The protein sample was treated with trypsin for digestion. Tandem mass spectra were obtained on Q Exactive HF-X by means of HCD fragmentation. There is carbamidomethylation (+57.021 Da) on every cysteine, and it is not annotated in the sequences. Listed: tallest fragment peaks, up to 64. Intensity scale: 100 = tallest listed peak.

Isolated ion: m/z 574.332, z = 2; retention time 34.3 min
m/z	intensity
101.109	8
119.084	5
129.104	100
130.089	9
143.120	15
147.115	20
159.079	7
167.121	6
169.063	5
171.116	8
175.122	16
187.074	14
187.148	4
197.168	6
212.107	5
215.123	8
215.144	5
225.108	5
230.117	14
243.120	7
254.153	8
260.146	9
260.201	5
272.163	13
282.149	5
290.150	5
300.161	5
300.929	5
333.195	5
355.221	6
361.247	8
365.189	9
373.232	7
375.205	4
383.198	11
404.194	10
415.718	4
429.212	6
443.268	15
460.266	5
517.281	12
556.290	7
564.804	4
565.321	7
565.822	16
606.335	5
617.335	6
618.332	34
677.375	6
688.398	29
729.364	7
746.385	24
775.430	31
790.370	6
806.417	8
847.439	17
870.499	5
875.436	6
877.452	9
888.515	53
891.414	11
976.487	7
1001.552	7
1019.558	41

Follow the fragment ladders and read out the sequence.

The precursor ion (m/z 574.332, charge 2+) has a neutral mass of 1146.649 Da.

y fragments, read from the C-terminus, starting with one water and one proton (19.018):
y1 147.115: +128.097 = K
y2 260.201: +113.086 = L/I
y3 361.247: +101.046 = T
y? 688.398: +327.151 = a stretch that the mass alone does not identify
y? 775.430: +87.032 = S
y? 888.515: +113.085 = L/I
y? 1019.558: +131.043 = M
Delta (MH+ - last y): 128.10 = K

b ladder (N-terminus first), start = proton (1.007):
b2 260.146: +259.139 = a gap, perhaps K + M
b3 373.232: +113.086 = L/I
b4 460.266: +87.034 = S
b? 1001.552: +541.286 = a stretch that the mass alone does not identify
Last b -> MH+ - H2O (whole peptide): 128.09 = K

What the steps support is KMLS[327.151]TLK; they leave the rest open. L = Leu or Ile.

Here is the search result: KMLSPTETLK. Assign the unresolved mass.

327.151 = PTE (calculated 327.143)
Its calculated mass is 1146.632 Da, and the precursor gives 1146.649.

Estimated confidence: 99%
Assigned peaks:
a1: 101.109
y1-H2O: 129.104
y1-NH3: 130.089
y1: 147.115
b2-NH3: 243.120
b2: 260.146
y2: 260.201
b3-H2O: 355.221
y3: 361.247
b3: 373.232
b4: 460.266
precursor-H2O^2: 565.321
precursor-NH3^2: 565.822
y6: 688.398
y7: 775.430
y8-H2O: 870.499
y8: 888.515
b9: 1001.552
y9: 1019.558